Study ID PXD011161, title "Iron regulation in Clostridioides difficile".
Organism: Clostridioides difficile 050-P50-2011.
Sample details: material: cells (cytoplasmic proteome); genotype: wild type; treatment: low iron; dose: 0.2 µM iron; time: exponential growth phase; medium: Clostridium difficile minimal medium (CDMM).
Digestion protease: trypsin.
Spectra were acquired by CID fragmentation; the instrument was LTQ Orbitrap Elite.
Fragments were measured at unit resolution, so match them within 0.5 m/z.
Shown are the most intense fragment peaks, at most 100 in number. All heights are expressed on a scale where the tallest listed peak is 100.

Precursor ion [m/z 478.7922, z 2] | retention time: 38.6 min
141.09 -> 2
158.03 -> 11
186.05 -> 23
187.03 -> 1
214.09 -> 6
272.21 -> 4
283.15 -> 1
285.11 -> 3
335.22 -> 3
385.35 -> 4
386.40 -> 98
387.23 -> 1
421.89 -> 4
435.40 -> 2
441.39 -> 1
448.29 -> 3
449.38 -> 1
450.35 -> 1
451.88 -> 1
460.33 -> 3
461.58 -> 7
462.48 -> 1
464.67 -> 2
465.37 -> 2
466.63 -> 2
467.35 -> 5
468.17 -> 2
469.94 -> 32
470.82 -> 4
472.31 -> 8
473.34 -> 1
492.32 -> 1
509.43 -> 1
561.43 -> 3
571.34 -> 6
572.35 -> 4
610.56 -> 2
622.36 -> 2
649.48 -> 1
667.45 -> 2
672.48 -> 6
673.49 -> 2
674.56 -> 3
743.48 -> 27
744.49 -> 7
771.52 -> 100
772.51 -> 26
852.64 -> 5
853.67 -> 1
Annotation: 335.22 -> y3 +TSK; 448.29 -> y4 +L; 561.43 -> y5 +L; 674.56 -> y6 +I; 771.52 -> y7 +P; 386.40 -> y7(2+); 421.89 -> y8(2+) +A; 186.05 -> b2 +NA; 622.36 -> b6; 272.21 -> y5-H2O(2+); 158.03 -> a2; 469.94 -> parent-H2O(2+); 449.38 -> y4 iso1; 772.51 -> y7 iso1
What it could be:
  NAPILLTSK: secure, 99%
PTMs: none | Chemical formula: C43H77N11O13 | Theoretical neutral mass: 955.5702 Da | Mass error: -0.4 ppm | Matched intensity: 71% | Cleavages seen: 6 of 8 | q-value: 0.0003 | Neutral mass: 955.570 Da | Residues the ladder does not order: T7-K9